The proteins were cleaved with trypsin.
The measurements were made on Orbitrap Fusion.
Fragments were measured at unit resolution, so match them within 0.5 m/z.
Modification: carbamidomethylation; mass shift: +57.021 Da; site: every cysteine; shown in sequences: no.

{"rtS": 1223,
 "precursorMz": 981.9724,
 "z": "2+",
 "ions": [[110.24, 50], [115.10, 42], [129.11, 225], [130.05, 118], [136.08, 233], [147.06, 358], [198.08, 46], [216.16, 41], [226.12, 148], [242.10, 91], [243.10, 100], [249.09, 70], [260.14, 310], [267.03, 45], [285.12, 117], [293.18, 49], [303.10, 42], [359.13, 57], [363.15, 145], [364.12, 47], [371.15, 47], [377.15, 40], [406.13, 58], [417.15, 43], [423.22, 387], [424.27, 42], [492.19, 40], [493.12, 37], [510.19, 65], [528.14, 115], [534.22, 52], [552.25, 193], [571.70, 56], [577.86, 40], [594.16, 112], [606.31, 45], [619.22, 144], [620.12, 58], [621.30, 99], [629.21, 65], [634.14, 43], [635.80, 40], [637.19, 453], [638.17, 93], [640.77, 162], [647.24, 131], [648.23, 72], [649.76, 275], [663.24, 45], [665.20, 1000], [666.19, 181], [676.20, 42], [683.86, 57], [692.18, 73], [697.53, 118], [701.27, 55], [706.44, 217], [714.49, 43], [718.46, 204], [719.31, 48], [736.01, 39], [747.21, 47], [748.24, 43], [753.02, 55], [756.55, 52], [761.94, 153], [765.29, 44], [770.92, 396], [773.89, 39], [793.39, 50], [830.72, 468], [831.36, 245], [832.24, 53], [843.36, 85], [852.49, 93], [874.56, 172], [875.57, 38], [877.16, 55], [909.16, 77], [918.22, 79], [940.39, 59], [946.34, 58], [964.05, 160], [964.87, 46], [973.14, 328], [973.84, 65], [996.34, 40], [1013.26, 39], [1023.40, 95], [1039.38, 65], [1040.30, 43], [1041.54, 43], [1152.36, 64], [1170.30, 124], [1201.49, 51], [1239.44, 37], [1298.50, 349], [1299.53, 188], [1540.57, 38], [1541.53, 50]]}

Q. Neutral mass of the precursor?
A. Neutral mass: 1961.930 Da; formula: (m/z − 1.00728) × 2.

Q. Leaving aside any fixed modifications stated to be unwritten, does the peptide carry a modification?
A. Nope.

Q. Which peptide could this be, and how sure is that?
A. AGSSPQHPCTFQLEYLK
ID confidence: secure, 99%
Competing matches: none close

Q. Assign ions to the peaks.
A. 129.11 (b2+), 136.08 (imm Y), 147.06 (y1+), 198.08 (b3-H2O+), 216.16 (b3+), 242.10 (y2-H2O+), 243.10 (y2-NH3+), 260.14 (y2+), 285.12 (b4-H2O+), 303.10 (b4+), 406.13 (y3-NH3+), 423.22 (y3+), 424.27 (y3+ 13C), 510.19 (b6-H2O+), 528.14 (b6+), 534.22 (y4-H2O+), 552.25 (y4+), 637.19 (a7+), 640.77 (y10-H2O++ or b12-H2O++), 647.24 (b7-H2O+), 649.76 (y10++ or b12++), 665.20 (b7+ or y5+), 706.44 (b13++), 718.46 (y11++), 770.92 (b14++), 793.39 (y6+), 830.72 (y13++), 852.49 (b15++), 874.56 (y14++), 940.39 (y7+), 973.14 (precursor-H2O++), 1023.40 (b10+), 1041.54 (y8+), 1152.36 (b11-H2O+), 1201.49 (y9+), 1298.50 (y10+ or b12+), 1540.57 (b14+)